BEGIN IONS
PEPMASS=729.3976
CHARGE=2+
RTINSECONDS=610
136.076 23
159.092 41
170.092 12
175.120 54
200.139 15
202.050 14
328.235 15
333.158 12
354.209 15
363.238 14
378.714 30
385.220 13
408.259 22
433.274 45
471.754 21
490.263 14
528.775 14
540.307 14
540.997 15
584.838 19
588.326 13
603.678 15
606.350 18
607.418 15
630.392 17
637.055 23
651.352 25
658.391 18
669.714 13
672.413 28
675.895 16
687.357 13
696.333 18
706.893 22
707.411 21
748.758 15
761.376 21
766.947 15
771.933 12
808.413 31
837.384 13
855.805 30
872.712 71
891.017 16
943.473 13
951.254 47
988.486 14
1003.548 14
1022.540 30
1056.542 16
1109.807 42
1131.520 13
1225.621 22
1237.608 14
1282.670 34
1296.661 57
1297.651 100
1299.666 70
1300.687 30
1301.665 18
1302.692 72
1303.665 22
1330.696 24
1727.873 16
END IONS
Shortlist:
1) [TMTpro]-MTLGYWNIR 90%
Modified residues: a TMTpro tag on the N-terminus; Calculated mass: 1456.7821 Da; Error: -1.0 ppm; Matched intensity: 16%; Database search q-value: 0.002; Cleavage: one end was not made by the enzyme; Order taken from the database: T2-L3, W6-I8
Interpreted peaks: 175.120 -> y1 +R, 588.326 -> y4 +WNI, 808.413 -> y6 +GY, 1022.540 -> y8 +TL, 707.411 -> b4, 385.220 -> y3-17, 408.259 -> a1, 136.076 -> immonium Y, 159.092 -> immonium W

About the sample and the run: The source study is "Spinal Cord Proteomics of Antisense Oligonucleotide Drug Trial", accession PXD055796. The biological material was derived from Homo sapiens. Conditions of this sample: run type: fraction series; material: spinal cord tissue; extract: high-pH reversed-phase peptide fraction; fraction: 28. The proteins were cleaved with trypsin. The instrument in this experiment was Orbitrap Astral; ions were fragmented by HCD.